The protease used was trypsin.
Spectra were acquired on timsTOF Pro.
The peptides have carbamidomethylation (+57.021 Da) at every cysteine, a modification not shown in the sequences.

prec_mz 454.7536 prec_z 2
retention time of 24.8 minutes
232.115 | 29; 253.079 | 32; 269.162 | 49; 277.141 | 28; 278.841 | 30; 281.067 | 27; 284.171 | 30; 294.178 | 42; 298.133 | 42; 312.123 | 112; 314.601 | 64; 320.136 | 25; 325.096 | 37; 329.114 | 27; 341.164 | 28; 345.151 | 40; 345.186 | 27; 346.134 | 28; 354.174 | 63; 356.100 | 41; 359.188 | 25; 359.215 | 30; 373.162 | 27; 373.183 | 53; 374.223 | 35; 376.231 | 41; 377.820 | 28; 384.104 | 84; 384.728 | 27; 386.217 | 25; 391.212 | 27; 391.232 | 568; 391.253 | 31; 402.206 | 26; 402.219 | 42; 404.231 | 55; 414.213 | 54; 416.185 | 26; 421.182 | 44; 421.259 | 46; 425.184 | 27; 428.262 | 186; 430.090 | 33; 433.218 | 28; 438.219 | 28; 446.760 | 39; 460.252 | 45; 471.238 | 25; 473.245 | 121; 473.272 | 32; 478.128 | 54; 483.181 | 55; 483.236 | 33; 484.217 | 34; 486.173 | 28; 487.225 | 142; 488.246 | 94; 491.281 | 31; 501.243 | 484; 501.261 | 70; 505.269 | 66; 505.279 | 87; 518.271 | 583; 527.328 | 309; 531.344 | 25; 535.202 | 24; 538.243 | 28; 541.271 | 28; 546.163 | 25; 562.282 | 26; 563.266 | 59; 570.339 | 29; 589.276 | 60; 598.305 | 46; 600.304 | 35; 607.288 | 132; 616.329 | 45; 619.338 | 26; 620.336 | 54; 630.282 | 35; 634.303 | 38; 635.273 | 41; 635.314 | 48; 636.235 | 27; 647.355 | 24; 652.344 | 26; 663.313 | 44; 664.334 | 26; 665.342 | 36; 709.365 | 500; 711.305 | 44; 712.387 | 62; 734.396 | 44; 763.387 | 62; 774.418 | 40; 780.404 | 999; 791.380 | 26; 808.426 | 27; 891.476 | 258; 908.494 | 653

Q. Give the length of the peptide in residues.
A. 8 residues.

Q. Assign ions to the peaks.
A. y2 = 294.178; y3 = 391.232; y4 = 505.279; y5 = 652.344; y6 = 709.365; y7 = 780.404; b4 = 404.231; b5 = 518.271; y4-NH3 = 488.246; y5-NH3 = 635.314; y7-NH3 = 763.387; b4-H2O = 386.217; b5-NH3 = 501.243; b6-NH3 = 598.305; b7-NH3++ = 373.183; a4 = 376.231; parent = 908.494

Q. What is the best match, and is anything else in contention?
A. KAGFNPFK (99%)